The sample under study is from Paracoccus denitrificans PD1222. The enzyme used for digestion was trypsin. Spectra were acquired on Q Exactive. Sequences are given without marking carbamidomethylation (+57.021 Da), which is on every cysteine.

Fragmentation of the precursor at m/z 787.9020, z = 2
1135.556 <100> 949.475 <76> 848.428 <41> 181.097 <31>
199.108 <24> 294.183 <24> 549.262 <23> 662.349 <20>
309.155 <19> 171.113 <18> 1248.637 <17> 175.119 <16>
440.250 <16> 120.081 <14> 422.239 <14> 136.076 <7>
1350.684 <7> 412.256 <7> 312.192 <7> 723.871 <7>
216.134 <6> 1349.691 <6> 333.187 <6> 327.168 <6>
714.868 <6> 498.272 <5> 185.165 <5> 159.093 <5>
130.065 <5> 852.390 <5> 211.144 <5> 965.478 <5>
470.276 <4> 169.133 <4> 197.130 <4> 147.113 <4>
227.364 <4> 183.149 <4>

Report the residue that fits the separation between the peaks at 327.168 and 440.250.
The match is leucine or isoleucine (L/I): gap 113.082, residue mass 113.084.

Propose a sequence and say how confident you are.
#1 GAPTLWTWLSESAR	secure

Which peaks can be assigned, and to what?
1135.556 → y9
949.475 → y8
848.428 → y7
181.097 → PT-H2O internal
199.108 → PT internal
294.183 → PTL-H2O internal
549.262 → y5
662.349 → y6
309.155 → b4-H2O
171.113 → PT-CO internal
1248.637 → y10
175.119 → y1
440.250 → b5
422.239 → b5-H2O
1350.684 → y11 isotope
412.256 → a5
312.192 → PTL internal
723.871 → y12 2+
1349.691 → y11
333.187 → y3
327.168 → b4
714.868 → y12-H2O 2+
498.272 → PTLW internal
159.093 → W immonium

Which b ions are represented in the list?
b4 and b5.

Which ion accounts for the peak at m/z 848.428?
The ion observed at m/z 848.428 is y7. It represents the last 7 residues (WLSESAR), charge 1+.

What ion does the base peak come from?
m/z 1135.556 is assigned as y9, that is, the last 9 residues (WTWLSESAR), charge 1+.

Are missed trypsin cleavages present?
There are none.